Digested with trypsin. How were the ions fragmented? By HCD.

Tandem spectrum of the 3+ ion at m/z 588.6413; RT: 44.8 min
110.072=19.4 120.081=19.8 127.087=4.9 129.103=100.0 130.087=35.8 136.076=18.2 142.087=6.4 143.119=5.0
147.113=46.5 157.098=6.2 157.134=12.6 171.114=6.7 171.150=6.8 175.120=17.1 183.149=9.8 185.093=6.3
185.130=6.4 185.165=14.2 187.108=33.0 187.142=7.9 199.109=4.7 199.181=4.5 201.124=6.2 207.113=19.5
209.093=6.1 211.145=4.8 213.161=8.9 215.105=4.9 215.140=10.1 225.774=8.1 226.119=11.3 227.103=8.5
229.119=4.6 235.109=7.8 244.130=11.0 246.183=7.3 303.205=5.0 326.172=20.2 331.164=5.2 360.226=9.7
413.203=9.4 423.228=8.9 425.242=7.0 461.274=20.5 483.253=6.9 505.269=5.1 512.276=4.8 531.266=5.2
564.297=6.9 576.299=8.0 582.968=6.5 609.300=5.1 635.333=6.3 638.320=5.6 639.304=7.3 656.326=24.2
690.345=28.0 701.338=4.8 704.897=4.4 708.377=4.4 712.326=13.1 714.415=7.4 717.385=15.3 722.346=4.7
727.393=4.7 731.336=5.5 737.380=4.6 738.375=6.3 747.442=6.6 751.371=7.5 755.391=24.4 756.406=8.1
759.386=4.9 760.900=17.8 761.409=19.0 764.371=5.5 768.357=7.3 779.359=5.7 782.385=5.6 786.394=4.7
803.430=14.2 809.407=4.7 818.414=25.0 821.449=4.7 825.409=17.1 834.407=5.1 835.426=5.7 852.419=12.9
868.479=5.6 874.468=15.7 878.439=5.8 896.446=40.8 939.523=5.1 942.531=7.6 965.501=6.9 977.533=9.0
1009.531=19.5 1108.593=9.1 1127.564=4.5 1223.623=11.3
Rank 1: KDSPLDVIAINDTGGVK plus a sodium ion in place of a proton (+21.982 Da), site not determined
Probability correct: 0.90
Observed mass: 1762.902 Da
Assignments:
147.113,y1
246.183,y2
303.205,y3
360.226,y4
461.274,y5
712.326,y7
825.409,y8
413.203,y8++
896.446,y9
1009.531,y10
505.269,y10++
1108.593,y11
1223.623,y12
717.385,y14++
760.900,y15++
818.414,y16++
244.130,b2
331.164,b3
656.326,b6
755.391,b7
868.479,b8
939.523,b9
809.407,b16++
129.103,y1-H2O
130.087,y1-NH3
878.439,y9-H2O
708.377,y14-H2O++
226.119,b2-H2O
227.103,b2-NH3
638.320,b6-H2O
639.304,b6-NH3
737.380,b7-H2O
738.375,b7-NH3
751.371,b15-NH3++
582.968,precursor-NH3+++
157.098,internal-GV
157.134,internal-IA-CO
183.149,internal-PL-CO
185.093,internal-SP
185.130,internal-IA
185.165,internal-VI-CO
187.108,internal-DV-CO
201.124,internal-LD-CO
211.145,internal-PL
213.161,internal-VI
215.105,internal-DV
229.119,internal-LD
326.172,internal-PLD
425.242,internal-PLDV